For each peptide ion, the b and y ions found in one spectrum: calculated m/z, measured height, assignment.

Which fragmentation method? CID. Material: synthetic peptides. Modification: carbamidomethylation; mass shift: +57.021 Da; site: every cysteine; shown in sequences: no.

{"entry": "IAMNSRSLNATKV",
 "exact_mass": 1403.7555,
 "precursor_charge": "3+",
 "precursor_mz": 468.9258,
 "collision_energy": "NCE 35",
 "mzs": [185.128,347.229,380.692,418.266,430.212,437.234,444.767,488.283,532.309,545.304,580.298,610.824,644.346,645.393,646.343],
 "intensities": [11,1,2,3,5,5,2,6,7,17,2,100,5,4,44],
 "annotation": ["b2","y3","b7^2","y4","b4","b8^2","y8^2","y9^2","y5","y10^2","b11^2","y11^2","b12^2","y6","y12^2"]}

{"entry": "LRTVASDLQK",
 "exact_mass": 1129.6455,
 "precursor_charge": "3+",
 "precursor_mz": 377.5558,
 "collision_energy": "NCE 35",
 "mzs": [147.113,235.658,252.145,270.192,271.176,275.171,295.661,314.692,331.179,371.240,388.255,428.748,470.309,492.777,503.282,509.288,541.346,590.314,628.378,661.352],
 "intensities": [3,6,2,1,16,3,16,5,11,100,7,4,14,4,9,2,11,24,1,11],
 "annotation": ["y1","b4^2","y4^2","b2","b5^2","y2","y5^2","b6^2","y6^2","b3","y3","b8^2","b4","b9^2","y4","y9^2","b5","y5","b6","y6"]}

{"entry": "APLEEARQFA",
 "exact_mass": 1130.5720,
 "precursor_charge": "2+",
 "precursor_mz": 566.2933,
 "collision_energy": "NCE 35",
 "mzs": [169.097,237.123,282.181,365.182,384.206,411.224,448.235,482.248,521.283,530.775,540.266,592.320,611.304,721.363,767.405,850.405,895.463,963.489],
 "intensities": [3,8,8,3,2,18,26,12,100,93,16,32,6,43,10,41,26,26],
 "annotation": ["b2","y2","b3","y3","b7^2","b4","b8^2","y8^2","y4","y9^2","b5","y5","b6","y6","b7","y7","b8","y8"]}

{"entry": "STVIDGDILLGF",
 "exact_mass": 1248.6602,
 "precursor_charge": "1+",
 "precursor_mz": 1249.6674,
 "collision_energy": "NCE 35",
 "mzs": [401.239,449.276,516.266,562.360,573.288,677.387,688.315,734.408,801.399,849.435,914.483,962.519,1027.567,1061.588,1084.589],
 "intensities": [15,5,1,9,3,5,20,8,61,70,88,80,100,34,89],
 "annotation": ["b4","y4","b5","y5","b6","y6","b7","y7","b8","y8","b9","y9","b10","y10","b11"]}

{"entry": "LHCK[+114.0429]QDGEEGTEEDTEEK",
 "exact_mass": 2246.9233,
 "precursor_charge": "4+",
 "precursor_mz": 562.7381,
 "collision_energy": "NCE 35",
 "mzs": [251.150,253.626,276.155,311.140,327.163,375.661,391.192,405.198,411.181,423.516,440.183,448.706,457.198,490.706,500.212,506.246,519.217,541.738,543.227,581.569,606.259,615.251,621.273,634.770,653.319,658.266,666.601,676.770,685.294,701.280,734.284,750.315,781.377,814.336,871.850,879.358,922.374],
 "intensities": [7,1,12,4,4,8,15,7,2,1,11,17,20,7,10,19,3,6,42,17,9,5,43,26,5,10,1,40,35,16,2,100,1,8,3,9,1],
 "annotation": ["b2","y4^2","y2","y5^2","b4^2","y6^2","b5^2","y3","b3","b10^3","y7^2","b6^2","b11^3","y8^2","b12^3","y4","y9^2","b8^2","b13^3","b14^3","b9^2","b15^3","y5","b10^2","b4","b16^3","y16^3","y12^2","b11^2","b17^3","y13^2","y6","b5","b13^2","b14^2","y7","b15^2"]}

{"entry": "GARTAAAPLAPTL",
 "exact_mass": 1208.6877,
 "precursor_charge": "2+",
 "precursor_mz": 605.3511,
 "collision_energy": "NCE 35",
 "mzs": [233.150,330.202,401.239,440.754,457.252,489.280,528.289,539.804,599.326,611.376,682.413,809.463,880.500],
 "intensities": [3,55,10,4,1,4,5,12,22,9,4,12,100],
 "annotation": ["y2","y3","y4","b10^2","b5","b11^2","b6","b12^2","b7","y6","y7","b9","b10"]}

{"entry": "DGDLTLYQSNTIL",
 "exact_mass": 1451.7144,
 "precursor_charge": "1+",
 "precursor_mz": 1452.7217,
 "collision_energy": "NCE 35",
 "mzs": [615.298,675.367,778.362,838.430,906.420,951.515,993.452,1052.562,1107.495,1208.543,1321.627],
 "intensities": [3,6,9,10,15,1,10,1,12,48,100],
 "annotation": ["b6","y6","b7","y7","b8","y8","b9","y9","b10","b11","b12"]}

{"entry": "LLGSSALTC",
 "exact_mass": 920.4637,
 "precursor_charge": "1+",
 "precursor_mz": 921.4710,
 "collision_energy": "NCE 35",
 "mzs": [280.096,371.229,393.180,458.261,464.217,529.298,551.249,638.281,642.382,695.303,743.430,808.387],
 "intensities": [12,12,16,3,14,62,14,19,100,62,73,9],
 "annotation": ["y2","b4","y3","b5","y4","b6","y5","y6","b7","y7","b8","y8"]}

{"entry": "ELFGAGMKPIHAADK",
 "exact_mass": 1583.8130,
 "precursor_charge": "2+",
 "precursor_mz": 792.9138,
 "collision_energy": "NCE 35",
 "mzs": [243.134,262.140,333.177,404.214,518.261,534.287,541.273,569.805,575.282,591.310,598.316,626.829,662.348,671.850,706.323,719.861,728.392,751.410,834.418,879.505,1010.545,1044.555,1067.567,1138.604,1181.614,1195.625,1252.651,1323.688,1342.694,1438.715],
 "intensities": [5,5,10,12,5,5,20,5,8,8,32,10,18,67,12,100,45,75,5,32,15,12,50,8,18,22,15,10,8,5],
 "annotation": ["b2","y2","y3","y4","b5","y10^2","y5","y11^2","b6","b11^2","y12^2","b12^2","b13^2","y13^2","b7","b14^2","y14^2","y7","b8","y8","y9","b10","y10","y11","b11","y12","b12","b13","y13","b14"]}

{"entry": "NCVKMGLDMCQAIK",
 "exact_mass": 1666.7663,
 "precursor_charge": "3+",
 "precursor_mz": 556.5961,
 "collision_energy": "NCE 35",
 "mzs": [230.150,251.626,260.197,310.165,317.146,331.234,374.149,375.685,402.199,433.199,459.293,489.741,502.244,518.252,525.232,583.772,605.248,619.323,633.285,647.819,669.277,690.306,697.354,704.796,750.364,761.338,777.369,803.390,865.391,918.417,978.475,1035.496],
 "intensities": [4,2,18,3,3,9,6,14,25,16,33,15,12,37,26,12,10,48,14,5,18,7,21,100,35,31,13,12,35,6,2,2],
 "annotation": ["y4^2","b4^2","y2","y5^2","b5^2","y3","b3","y6^2","b7^2","y7^2","y4","y8^2","b4","y9^2","b9^2","y10^2","b10^2","y5","b5","y11^2","b11^2","b6","y12^2","b12^2","y6","b13^2","y13^2","b7","y7","b8","y8","y9"]}

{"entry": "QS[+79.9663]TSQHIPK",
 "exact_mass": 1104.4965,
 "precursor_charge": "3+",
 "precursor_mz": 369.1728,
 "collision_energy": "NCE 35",
 "mzs": [147.113,244.166,247.658,296.064,311.687,355.203,357.250,375.134,397.112,405.727,431.676,480.203,484.144,489.226,494.309,709.399],
 "intensities": [4,25,13,4,12,78,100,2,5,24,17,10,4,17,10,1],
 "annotation": ["y1","y2","y4^2","b2","y5^2","y6^2","y3","b6^2","b3","y7^2","b7^2","b8^2","b4","y8^2","y4","y6"]}

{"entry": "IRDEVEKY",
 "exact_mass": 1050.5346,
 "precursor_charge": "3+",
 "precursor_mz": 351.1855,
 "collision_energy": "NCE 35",
 "mzs": [135.600,182.081,193.113,220.113,257.635,270.192,307.169,310.176,334.169,371.690,385.219,391.682,435.738,439.219,469.733,514.262,538.287,613.330,742.373],
 "intensities": [5,8,5,2,23,25,25,7,4,2,4,5,4,100,30,53,15,3,1],
 "annotation": ["b2^2","y1","b3^2","y3^2","b4^2","b2","b5^2","y2","y5^2","b6^2","b3","y6^2","b7^2","y3","y7^2","b4","y4","b5","b6"]}